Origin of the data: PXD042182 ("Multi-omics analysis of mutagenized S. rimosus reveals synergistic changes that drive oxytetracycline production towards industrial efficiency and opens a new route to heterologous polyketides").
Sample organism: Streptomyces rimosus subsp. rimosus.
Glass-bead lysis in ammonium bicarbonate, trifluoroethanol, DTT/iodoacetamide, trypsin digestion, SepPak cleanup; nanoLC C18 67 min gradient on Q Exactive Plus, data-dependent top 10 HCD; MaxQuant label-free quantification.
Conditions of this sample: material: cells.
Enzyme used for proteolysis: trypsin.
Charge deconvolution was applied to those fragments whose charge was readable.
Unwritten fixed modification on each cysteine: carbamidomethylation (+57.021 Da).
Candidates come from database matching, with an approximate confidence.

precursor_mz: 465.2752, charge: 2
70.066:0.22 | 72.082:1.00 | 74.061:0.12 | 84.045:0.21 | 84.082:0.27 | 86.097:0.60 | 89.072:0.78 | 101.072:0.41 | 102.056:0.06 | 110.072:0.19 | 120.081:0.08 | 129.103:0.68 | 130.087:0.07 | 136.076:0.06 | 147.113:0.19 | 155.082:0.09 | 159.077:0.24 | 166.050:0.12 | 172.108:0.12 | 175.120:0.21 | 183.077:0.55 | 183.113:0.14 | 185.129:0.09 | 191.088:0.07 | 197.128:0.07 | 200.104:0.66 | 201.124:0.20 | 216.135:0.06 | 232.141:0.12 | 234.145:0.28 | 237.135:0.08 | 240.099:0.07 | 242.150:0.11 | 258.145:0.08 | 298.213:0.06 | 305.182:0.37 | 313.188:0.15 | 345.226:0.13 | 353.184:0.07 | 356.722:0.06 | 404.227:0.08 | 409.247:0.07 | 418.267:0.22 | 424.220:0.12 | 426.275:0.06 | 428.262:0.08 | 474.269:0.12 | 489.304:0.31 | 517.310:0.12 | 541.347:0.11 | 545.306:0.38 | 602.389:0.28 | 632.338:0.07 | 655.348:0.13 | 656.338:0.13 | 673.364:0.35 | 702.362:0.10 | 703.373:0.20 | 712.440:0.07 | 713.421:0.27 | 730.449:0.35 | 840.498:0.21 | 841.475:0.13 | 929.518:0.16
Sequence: AQQLALASK
ID confidence: 0.99
Competing matches: none in contention
Monoisotopic mass: 928.5342 Da | Explained intensity: 52% | Backbone bonds with an ion: 7 of 8 | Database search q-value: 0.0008 | Stretches of unproven order: A1-Q2
Annotation: 84.045 [immonium Q-NH3]; 84.082 [immonium K-NH3]; 86.097 [immonium L/I]; 101.072 [immonium Q]; 129.103 [y1-H2O]; 130.087 [y1-NH3]; 147.113 [y1]; 172.108 [a2]; 183.077 [b2-NH3]; 200.104 [b2]; 201.124 [y4-NH3++]; 216.135 [y2-H2O]; 234.145 [y2]; 298.213 [int(LAL)]; 305.182 [y3]; 313.188 [int(QLA)]; 356.722 [y7-H2O++]; 418.267 [y4]; 424.220 [b4-NH3]; 426.275 [int(QLAL)]; 489.304 [y5]; 602.389 [y6]; 712.440 [y7-H2O]; 713.421 [y7-NH3]; 730.449 [y7]; 840.498 [y8-H2O]; 841.475 [y8-NH3]